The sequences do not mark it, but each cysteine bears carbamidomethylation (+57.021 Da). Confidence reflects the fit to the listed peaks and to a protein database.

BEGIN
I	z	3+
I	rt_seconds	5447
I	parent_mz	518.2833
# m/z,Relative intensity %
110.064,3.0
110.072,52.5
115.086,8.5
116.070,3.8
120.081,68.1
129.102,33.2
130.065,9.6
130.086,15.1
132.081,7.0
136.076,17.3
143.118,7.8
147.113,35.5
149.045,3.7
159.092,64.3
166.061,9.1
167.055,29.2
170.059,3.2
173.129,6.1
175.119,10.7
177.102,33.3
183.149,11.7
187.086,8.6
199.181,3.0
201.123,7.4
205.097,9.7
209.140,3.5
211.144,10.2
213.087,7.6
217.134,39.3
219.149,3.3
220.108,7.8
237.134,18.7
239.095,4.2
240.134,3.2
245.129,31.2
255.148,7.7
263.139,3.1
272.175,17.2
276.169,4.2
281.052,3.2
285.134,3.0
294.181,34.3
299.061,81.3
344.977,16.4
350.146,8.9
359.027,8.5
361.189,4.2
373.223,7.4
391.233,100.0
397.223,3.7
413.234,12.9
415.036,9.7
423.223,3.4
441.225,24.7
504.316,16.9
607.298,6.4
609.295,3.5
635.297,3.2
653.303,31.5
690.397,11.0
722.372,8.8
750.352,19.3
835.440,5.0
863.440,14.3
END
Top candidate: GFVHPDPLWIPFK, probability 99%
Formula: C79H109N17O16; Theoretical neutral mass: 1551.8238 Da; Share of listed intensity explained: 69%; Backbone bonds with an ion: 9 of 12; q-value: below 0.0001
Annotation: y3 = 391.233 | immonium F = 120.081 | immonium W = 159.092 | immonium H = 110.072 | internal PF-CO = 217.134 | y1 = 147.113 | y2 = 294.181 | a2 = 177.102 | y1-H2O = 129.102 | b6 = 653.303 | internal PF = 245.129 | b4 = 441.225 | b7 = 750.352 | internal VH = 237.134 | y4 = 504.316 | y1-NH3 = 130.086 | b8 = 863.440 | internal PL-CO = 183.149 | y5 = 690.397 | internal PL = 211.144 | b2 = 205.097 | internal HPD = 350.146 | b2-H2O = 187.086 | internal PD = 213.087 | y3-H2O = 373.223 | a8 = 835.440 | a3 = 276.169 | internal PLW = 397.223 | internal VH-CO = 209.140 | b8-H2O²⁺ = 423.223 | b6-H2O = 635.297

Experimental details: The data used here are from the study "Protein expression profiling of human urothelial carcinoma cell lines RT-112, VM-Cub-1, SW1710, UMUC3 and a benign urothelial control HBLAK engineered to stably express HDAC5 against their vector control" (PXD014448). Species of origin: Homo sapiens. The sample: strain: UM-UC-3; material: cultured cells; genotype: empty vector control; health: urothelial carcinoma; medium: DMEM GlutaMAX with 10% fetal calf serum. Peptides were generated by digestion with trypsin. These are HCD spectra acquired on Q Exactive.